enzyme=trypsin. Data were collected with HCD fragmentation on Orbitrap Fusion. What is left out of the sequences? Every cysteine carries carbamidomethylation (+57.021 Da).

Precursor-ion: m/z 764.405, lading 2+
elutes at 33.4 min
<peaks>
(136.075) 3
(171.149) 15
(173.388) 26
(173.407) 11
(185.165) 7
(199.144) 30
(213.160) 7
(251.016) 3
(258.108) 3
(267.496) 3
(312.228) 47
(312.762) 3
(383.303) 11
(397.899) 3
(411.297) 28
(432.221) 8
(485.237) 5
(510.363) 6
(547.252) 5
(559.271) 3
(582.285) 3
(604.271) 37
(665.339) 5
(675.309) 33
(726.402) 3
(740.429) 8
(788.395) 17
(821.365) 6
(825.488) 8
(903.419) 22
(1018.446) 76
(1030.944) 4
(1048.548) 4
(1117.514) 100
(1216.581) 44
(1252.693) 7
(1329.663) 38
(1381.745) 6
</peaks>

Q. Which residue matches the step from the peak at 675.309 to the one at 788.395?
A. A gap of 113.086 fits leucine or isoleucine (L/I), residue mass 113.084.

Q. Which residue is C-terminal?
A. Glutamine, i.e. Q.

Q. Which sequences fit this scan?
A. VVLVVDDLAGDREQ (confidence 0.99)

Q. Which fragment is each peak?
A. 171.149 a2+ | 185.165 int. VL-CO | 199.144 b2+ | 213.160 int. VL | 258.108 y2-H2O+ | 312.228 b3+ | 383.303 a4+ | 411.297 b4+ | 432.221 y3+ | 510.363 b5+ | 547.252 y4+ | 559.271 y10++ | 604.271 y5+ | 665.339 y12++ | 675.309 y6+ | 740.429 b7+ | 788.395 y7+ | 903.419 y8+ | 1018.446 y9+ | 1117.514 y10+ | 1216.581 y11+ | 1252.693 b12+ | 1329.663 y12+ | 1381.745 b13+

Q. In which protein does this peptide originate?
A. Low-affinity putrescine importer PlaP (FEAC_12670, A0A0D8FUI2), residues 621 to 634.

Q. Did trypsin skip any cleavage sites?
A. Yes, 1: after R12.

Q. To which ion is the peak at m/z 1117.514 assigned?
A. At m/z 1117.514 the ion is y10+, which denotes the last 10 residues (VDDLAGDREQ), charge 1+.